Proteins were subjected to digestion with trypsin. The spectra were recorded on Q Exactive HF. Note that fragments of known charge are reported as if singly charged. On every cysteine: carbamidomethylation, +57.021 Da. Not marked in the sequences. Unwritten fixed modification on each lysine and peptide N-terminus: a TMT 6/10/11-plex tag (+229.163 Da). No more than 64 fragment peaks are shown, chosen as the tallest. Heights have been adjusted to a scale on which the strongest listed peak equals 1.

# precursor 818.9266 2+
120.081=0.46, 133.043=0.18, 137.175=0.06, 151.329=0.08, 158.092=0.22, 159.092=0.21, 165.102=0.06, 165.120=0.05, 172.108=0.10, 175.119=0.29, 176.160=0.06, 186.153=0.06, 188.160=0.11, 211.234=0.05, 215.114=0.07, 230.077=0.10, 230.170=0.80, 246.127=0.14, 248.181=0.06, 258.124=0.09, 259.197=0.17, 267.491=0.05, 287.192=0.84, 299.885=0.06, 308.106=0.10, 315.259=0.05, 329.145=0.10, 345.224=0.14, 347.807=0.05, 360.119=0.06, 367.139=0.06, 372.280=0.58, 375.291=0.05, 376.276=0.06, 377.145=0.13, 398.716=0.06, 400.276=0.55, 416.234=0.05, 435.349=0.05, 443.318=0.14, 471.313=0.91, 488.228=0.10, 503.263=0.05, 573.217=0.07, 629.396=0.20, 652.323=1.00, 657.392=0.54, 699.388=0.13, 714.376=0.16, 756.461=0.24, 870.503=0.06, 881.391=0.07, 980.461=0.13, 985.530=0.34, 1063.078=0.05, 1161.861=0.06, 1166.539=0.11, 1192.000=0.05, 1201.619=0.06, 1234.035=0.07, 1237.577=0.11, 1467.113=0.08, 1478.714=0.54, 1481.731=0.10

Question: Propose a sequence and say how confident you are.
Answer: GIAWVNDFCLGR
Probability: 0.99

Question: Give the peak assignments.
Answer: immonium F at 120.081; immonium C(cam) at 133.043; y1-NH3 at 158.092; immonium W at 159.092; y1 at 175.119; y2-NH3 at 215.114; ND internal at 230.077; whole tag at 230.170; AW internal at 258.124; a1 at 259.197; b1 at 287.192; FC internal at 308.106; VND internal at 329.145; y3 at 345.224; a2 at 372.280; NDF internal at 377.145; b2 at 400.276; a3 at 443.318; b3 at 471.313; y4-NH3 at 488.228; a4 at 629.396; y5 at 652.323; b4 at 657.392; b5 at 756.461; b6 at 870.503; y7 at 881.391; y8 at 980.461; b7 at 985.530; y9 at 1166.539; y10 at 1237.577

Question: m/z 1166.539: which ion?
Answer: At m/z 1166.539 the ion is y9, which denotes the last 9 residues (WVNDFCLGR), charge 1+.

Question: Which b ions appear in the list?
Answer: b1, b2, b3, b4, b5, b6 and b7.

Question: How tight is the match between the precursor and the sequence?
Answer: Theoretical m/z = 818.9270, thus error = -0.5 ppm.